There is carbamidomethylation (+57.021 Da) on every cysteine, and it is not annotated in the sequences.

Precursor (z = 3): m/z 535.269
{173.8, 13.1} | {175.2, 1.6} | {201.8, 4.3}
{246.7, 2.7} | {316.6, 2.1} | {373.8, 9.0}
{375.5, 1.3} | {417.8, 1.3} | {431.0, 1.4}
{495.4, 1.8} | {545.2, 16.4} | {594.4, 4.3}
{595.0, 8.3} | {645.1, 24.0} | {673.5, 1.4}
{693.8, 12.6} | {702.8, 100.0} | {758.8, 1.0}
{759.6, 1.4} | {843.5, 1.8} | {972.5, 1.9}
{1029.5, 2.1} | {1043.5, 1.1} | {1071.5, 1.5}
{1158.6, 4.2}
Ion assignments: 545.2 y9^2+, 594.4 y10^2+ +V, 645.1 y11^2+ +T, 702.8 y12^2+ +D, 316.6 b3 +SLD, 693.8 y12-H2O^2+
Shortlist: {"SLDTVVEDVRDEAR": "confident"}
Mods: none | Explained intensity: 72% | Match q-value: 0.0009 | Observed mass: 1602.785 Da

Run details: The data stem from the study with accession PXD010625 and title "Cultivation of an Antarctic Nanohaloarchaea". Sample details: run type: fraction series; organism: Candidatus Nanohaloarchaeum antarcticus with Halorubrum lacusprofundi (enrichment co-culture); material: cells (whole cell protein extract); extract: SDS-PAGE gel slice, in-gel trypsin digest; fraction: gel slice below 52 kDa. The digestion used trypsin. Acquisition was done on Orbitrap Fusion Lumos. Fragment masses are of low resolution, good to about 0.5 m/z.